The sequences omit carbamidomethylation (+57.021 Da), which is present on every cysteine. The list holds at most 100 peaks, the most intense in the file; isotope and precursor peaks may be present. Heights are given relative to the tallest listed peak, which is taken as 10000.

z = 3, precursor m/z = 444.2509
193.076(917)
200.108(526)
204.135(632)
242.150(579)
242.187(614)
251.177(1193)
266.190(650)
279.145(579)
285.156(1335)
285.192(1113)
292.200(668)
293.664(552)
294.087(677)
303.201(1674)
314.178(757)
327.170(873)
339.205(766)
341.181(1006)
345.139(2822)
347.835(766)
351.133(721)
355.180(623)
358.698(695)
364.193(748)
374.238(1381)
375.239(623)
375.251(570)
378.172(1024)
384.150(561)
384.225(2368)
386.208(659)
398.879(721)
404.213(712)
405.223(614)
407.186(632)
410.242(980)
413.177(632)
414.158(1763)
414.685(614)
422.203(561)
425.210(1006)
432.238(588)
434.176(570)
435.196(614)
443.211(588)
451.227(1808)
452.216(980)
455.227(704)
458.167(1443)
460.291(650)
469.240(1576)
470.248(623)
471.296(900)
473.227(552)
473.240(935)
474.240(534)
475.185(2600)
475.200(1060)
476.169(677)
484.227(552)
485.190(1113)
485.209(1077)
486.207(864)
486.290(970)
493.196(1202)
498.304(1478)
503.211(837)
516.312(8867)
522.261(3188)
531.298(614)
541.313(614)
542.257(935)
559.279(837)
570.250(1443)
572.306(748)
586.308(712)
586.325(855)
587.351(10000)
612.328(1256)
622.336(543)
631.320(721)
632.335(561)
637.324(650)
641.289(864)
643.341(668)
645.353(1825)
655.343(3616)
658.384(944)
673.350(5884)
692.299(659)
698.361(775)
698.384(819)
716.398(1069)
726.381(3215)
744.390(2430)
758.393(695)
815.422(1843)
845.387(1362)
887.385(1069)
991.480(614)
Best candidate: LKTGADSAAAAAVGK
Chance of being right: 99%
Formula: C56H99N17O20
Monoisotopic mass: 1329.7252 Da
Mass error: +4.2 ppm
Matched intensity: 43%
Bonds covered: 9 of 14
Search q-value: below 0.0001
Protein's organism: Brucella abortus
Measured neutral mass: 1329.731 Da
Matched peaks: {"204.135": "y2", "242.150": "internal AAV", "242.187": "b2", "285.156": "internal AAAA", "285.192": "y3-18", "293.664": "b6^2", "303.201": "y3", "345.139": "internal TGAD", "374.238": "y4", "375.239": "y4 13C", "471.296": "b5", "516.312": "y6", "586.325": "b6", "587.351": "y7", "645.353": "a7", "655.343": "b7-18", "658.384": "y8", "673.350": "b7", "716.398": "a8", "726.381": "b8-18", "744.390": "b8", "815.422": "b9"}

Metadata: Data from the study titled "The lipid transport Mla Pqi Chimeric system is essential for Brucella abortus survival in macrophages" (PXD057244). The material is from Brucella abortus. The sample: material: cell lysate; extract: Strep-tag affinity pull-down of MpcA (MagStrep XT beads). Digestion: trypsin. Spectra from timsTOF Pro.